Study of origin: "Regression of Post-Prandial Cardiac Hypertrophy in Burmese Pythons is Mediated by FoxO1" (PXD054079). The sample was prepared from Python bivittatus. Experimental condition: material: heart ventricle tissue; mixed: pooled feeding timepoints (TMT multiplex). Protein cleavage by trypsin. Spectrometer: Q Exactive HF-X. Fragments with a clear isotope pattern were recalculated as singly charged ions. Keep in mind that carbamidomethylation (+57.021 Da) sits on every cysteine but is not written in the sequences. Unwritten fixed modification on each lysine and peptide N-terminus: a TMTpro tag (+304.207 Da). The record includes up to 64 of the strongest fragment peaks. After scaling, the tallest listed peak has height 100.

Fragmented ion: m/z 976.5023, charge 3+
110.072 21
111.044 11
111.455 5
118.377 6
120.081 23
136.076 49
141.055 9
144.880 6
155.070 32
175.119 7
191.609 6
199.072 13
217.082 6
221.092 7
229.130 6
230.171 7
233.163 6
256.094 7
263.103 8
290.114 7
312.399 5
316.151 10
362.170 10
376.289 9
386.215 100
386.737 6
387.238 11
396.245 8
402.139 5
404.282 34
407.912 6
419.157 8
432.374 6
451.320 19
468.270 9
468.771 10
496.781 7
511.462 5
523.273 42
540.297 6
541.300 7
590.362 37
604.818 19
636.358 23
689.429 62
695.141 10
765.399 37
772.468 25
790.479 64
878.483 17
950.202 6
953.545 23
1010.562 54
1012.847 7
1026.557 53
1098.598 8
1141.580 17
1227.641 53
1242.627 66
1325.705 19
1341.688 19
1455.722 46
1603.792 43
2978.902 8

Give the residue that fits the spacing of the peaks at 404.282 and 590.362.
That is a gap of 186.080, so it matches tryptophan (W) (residue mass 186.079).

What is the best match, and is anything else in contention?
VWVTYGSEVFDVTDFLELHPGGR (99%)

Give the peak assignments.
110.072 -> Imm-H, 120.081 -> Imm-F, 136.076 -> Imm-Y, 175.119 -> y1, 199.072 -> int(SE-H2O), 217.082 -> int(SE), 221.092 -> int(YG), 263.103 -> int(FD), 316.151 -> int(SEV), 362.170 -> int(VFD), 376.289 -> a1, 386.215 -> y4, 404.282 -> b1, 523.273 -> y5, 590.362 -> b2, 636.358 -> y6, 689.429 -> b3, 765.399 -> y7, 772.468 -> b4-H2O, 790.479 -> b4, 878.483 -> y8, 953.545 -> b5, 1010.562 -> b6, 1325.705 -> b9, 1455.722 -> y13

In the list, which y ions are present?
y1, y4, y5, y6, y7, y8 and y13.